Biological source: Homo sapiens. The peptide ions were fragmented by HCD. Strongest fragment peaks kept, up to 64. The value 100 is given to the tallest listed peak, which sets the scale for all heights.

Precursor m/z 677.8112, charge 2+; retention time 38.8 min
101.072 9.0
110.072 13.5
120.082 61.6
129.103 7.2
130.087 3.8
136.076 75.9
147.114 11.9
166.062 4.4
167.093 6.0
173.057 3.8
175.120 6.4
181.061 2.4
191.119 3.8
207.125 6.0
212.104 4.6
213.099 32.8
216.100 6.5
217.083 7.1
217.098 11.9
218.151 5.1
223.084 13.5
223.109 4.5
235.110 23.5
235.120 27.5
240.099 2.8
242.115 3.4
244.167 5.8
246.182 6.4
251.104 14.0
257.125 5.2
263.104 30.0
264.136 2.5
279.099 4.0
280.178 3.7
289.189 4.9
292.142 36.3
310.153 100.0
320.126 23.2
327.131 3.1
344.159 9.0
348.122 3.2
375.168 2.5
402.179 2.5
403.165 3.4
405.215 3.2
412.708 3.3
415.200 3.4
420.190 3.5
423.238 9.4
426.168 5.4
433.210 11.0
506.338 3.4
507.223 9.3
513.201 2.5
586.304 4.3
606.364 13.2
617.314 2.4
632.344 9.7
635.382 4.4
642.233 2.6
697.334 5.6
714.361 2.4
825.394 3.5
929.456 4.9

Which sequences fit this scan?
1) FDYSQQYIPHG (0.99)

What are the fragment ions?
310.153: y3
136.076: imm Y
120.082: imm F
292.142: y3-18
213.099: y2
263.104: b2
235.120: internal PH
235.110: a2
251.104: internal YS
110.072: imm H
423.238: y4
507.223: internal YSQQ
344.159: internal SQQ
101.072: imm Q
216.100: internal SQ
207.125: internal PH-28
697.334: y6-17
426.168: b3
257.125: internal QQ
929.456: y8
223.109: internal YS-28
586.304: y5
279.099: internal DY
420.190: internal QQY
825.394: y7-17
405.215: internal QYI
513.201: b4
714.361: y6